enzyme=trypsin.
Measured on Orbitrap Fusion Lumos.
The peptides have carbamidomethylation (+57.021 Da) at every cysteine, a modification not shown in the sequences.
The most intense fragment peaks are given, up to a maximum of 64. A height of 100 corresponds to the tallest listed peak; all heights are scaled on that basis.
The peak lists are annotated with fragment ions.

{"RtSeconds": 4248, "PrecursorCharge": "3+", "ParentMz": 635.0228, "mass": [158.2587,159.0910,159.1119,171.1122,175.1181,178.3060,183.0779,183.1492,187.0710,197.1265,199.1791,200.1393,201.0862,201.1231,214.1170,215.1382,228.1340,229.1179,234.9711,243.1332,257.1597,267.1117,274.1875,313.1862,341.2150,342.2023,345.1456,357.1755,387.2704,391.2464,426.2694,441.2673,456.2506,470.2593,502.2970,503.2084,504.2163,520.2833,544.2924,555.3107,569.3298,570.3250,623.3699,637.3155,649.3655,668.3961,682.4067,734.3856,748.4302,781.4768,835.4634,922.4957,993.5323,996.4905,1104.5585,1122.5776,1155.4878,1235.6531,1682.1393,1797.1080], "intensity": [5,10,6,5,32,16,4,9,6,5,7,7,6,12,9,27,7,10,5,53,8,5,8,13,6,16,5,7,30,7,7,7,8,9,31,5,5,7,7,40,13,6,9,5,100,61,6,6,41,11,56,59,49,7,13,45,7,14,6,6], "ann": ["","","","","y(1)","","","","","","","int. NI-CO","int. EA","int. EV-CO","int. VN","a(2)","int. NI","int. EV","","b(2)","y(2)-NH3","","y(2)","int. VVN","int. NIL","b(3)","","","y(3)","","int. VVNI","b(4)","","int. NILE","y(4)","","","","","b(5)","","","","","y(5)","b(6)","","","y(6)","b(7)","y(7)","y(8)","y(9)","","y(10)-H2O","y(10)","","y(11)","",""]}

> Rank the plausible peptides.
IEVVNILEASSVFDIVR (firm, 99%)

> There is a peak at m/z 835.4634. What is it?
It is y(7) at m/z 835.4634: the last 7 residues (SVFDIVR), charge 1+.

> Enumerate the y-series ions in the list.
y1, y2, y3, y4, y5, y6, y7, y8, y9, y10 and y11.